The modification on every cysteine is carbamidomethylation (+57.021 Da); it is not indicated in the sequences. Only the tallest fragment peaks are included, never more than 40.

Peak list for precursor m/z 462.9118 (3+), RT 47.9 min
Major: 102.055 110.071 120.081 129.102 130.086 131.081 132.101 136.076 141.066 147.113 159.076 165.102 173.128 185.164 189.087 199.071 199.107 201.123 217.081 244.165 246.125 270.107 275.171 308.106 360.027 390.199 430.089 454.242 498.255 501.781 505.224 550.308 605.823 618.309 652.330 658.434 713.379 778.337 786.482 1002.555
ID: ASEPSEQELLRK
Match probability: 0.99
Modified residues: none | Error: -1.1 ppm | Share of listed intensity explained: 40% | Bonds covered: 5 of 11 | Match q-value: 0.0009 | From protein: NADPH--cytochrome P450 reductase (POR, P16435) | Residues: 393-404 | Protein's organism: Homo sapiens | Residues the ladder does not order: A1-S2, S5-E6, Q7-R11
Assignments: 147.113 (y1 +K), 786.482 (y6), 1002.555 (y8 +SE), 501.781 (y8 2+), 550.308 (y9 2+ +P), 159.076 (b2 +AS), 129.102 (y1-H2O), 130.086 (y1-NH3), 605.823 (y10-H2O 2+), 141.066 (b2-H2O), 270.107 (b3-H2O), 131.081 (a2), 102.055 (imm(E))

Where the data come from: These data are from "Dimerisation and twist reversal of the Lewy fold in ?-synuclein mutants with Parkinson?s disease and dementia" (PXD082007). In terms of species, the sample is from Homo sapiens. Sample conditions: material: brain; extract: sarkosyl-insoluble fraction; method: label-free LC-MS/MS, Q Exactive Plus. Proteins were subjected to digestion with trypsin. Peptide fragmentation: HCD.